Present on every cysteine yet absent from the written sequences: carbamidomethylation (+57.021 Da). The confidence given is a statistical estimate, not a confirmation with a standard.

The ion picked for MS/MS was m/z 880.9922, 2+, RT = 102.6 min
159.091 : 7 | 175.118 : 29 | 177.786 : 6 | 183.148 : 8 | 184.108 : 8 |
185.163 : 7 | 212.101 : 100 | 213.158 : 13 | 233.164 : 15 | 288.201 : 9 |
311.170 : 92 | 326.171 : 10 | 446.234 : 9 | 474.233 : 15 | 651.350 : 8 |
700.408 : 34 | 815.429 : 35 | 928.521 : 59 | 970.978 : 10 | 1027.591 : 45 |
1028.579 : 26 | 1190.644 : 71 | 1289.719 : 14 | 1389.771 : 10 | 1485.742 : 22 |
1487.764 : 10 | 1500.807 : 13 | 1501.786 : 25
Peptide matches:
  FIPNVYVIDQQGVIR - 0.99
Formula: C82H129N21O22
Calculated mass: 1759.9621 Da
Mass error: +4.4 ppm
Share of listed intensity explained: 79%
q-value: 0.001
From protein: Thiol:disulfide interchange protein DsbE (NSPZN2_110024, A0ABM8R6X5)
Position in protein: 133-147
Order not shown by the fragments: F1-I2, P3-N4, Q10-V13
Ions assigned: 175.118 y1; 288.201 y2; 700.408 y6; 815.429 y7; 928.521 y8; 1027.591 y9; 1190.644 y10; 1289.719 y11; 1500.807 y13; 233.164 a2; 184.108 int(PN-CO); 185.163 int(VI-CO); 212.101 int(PN); 213.158 int(VI); 311.170 int(PNV); 474.233 int(PNVY)

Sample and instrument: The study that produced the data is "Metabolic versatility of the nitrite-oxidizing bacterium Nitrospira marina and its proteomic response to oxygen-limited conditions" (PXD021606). Sample: Nitrospira marina Nb-295. The sample: strain: Nb-295; material: cells. Digestion of the proteins employed trypsin. These spectra were measured on Q Exactive.